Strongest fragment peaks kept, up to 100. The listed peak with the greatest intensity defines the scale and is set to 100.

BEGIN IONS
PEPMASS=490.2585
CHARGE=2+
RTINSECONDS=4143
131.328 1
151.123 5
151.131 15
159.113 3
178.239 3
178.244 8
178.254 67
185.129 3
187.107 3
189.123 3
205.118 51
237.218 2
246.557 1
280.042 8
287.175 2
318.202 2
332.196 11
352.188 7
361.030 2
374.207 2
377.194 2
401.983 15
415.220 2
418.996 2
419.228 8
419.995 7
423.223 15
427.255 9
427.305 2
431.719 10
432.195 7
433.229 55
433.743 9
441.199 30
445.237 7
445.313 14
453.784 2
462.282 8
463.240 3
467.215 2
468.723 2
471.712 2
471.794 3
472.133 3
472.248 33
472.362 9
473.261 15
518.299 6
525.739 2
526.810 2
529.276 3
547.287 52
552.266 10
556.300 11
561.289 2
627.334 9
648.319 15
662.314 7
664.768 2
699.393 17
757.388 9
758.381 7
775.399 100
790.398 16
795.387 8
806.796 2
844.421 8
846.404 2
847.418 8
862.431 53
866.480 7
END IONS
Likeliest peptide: ALFSQDISV
P(correct): 98%
Could also be: nothing close
Monoisotopic mass: 978.5022 Da
Precursor mass error: +0.2 ppm
Explained intensity: 47%
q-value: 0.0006
Protein: Zinc finger protein 827 (ZNF827, Q17R98)
Residues: 563-571
Stretches of unproven order: A1-L2
Peak identities: {"y2": 205.118, "y3": 318.202, "y4": 433.229, "y5": 561.289, "y6": 648.319, "y7": 795.387, "b2": 185.129, "b3": 332.196, "b4": 419.228, "b5": 547.287, "b6": 662.314, "b7": 775.399, "b8": 862.431, "y2-H2O": 187.107, "y4-H2O": 415.220, "b5-H2O": 529.276, "b7-H2O": 757.388, "b8-H2O": 844.421}

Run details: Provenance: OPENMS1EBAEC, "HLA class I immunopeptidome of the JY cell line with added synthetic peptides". Sample source (organism): Homo sapiens. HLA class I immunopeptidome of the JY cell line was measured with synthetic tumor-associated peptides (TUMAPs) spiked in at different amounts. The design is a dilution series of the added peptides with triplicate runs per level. Sample conditions: strain: JY cell line. The peptides under study were measured in the absence of a protease digestion step. Fragmentation | CID.